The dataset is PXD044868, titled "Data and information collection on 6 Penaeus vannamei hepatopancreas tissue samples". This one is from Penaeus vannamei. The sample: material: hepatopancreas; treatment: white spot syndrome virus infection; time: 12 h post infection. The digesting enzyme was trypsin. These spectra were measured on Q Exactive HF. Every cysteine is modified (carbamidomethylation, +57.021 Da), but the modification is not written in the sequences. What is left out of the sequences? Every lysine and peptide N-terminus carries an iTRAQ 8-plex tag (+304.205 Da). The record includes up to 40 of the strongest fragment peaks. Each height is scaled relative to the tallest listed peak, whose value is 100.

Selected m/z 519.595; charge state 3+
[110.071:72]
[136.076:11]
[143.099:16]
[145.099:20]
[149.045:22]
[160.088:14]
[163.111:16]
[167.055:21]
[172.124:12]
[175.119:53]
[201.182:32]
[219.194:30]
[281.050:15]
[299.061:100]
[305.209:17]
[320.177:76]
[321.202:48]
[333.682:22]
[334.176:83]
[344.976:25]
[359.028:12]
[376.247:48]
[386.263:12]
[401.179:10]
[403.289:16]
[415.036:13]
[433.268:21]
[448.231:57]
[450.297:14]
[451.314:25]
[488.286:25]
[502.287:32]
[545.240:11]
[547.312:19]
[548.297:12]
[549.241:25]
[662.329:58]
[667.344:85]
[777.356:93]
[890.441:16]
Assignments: 175.119: y1 +R, 549.241: y4 +MNE, 662.329: y5 +I, 777.356: y6 +D, 890.441: y7 +I, 376.247: b1 +A, 433.268: b2 +G, 667.344: b4 +N[Ammonia-loss]H, 334.176: b4 2+, 448.231: b6 2+ +ID, 401.179: y3-NH3, 502.287: a3, 110.071: imm(H), 305.209: tag ion
Proposed peptide: AGN[Ammonia-loss]HIDIMNER
Match confidence: unlikely
Precursor neutral mass: 1555.763 Da